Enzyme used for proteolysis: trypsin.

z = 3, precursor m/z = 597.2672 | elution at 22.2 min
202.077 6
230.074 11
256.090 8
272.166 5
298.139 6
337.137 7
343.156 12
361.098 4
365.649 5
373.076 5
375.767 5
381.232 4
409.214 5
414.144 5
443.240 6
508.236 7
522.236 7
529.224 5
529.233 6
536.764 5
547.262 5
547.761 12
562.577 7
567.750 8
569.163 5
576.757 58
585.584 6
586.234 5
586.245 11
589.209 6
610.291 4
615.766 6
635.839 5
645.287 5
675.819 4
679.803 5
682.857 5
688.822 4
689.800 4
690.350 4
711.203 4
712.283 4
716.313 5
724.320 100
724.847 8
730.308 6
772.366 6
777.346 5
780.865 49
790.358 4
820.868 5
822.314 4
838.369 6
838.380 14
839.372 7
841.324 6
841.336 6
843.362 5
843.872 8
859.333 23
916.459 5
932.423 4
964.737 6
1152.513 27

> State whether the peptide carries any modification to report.
Yep: phosphorylation on Y13.

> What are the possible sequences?
1. NDIASHPPVEGSY(ph)APR | near certain

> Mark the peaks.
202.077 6 unknown
230.074 11 b(2)
256.090 8 unknown
272.166 5 unknown
298.139 6 unknown
337.137 7 y(5)^2
343.156 12 b(3)
361.098 4 unknown
365.649 5 y(6)^2
373.076 5 unknown
375.767 5 unknown
381.232 4 unknown
409.214 5 unknown
414.144 5 unknown
443.240 6 unknown
508.236 7 unknown
522.236 7 b(10)-NH3^2
529.224 5 unknown
529.233 6 unknown
536.764 5 unknown
547.262 5 unknown
547.761 12 unknown
562.577 7 unknown
567.750 8 y(10)-H2O^2
569.163 5 unknown
576.757 58 y(10)^2
585.584 6 unknown
586.234 5 y(4)
586.245 11 unknown
589.209 6 unknown
610.291 4 unknown
615.766 6 unknown
635.839 5 unknown
645.287 5 y(11)^2
675.819 4 unknown
679.803 5 y(12)-H2O^2
682.857 5 unknown
688.822 4 unknown
689.800 4 unknown
690.350 4 unknown
711.203 4 unknown
712.283 4 y(6)-H2O
716.313 5 unknown
724.320 100 y(13)^2
724.847 8 unknown
730.308 6 unknown
772.366 6 unknown
777.346 5 unknown
780.865 49 y(14)^2
790.358 4 unknown
820.868 5 unknown
822.314 4 unknown
838.369 6 unknown
838.380 14 y(15)^2
839.372 7 unknown
841.324 6 y(7)-H2O
841.336 6 unknown
843.362 5 unknown
843.872 8 unknown
859.333 23 y(7)
916.459 5 unknown
932.423 4 unknown
964.737 6 unknown
1152.513 27 y(10)

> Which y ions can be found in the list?
y4, y5, y6, y7, y10, y11, y13, y14 and y15.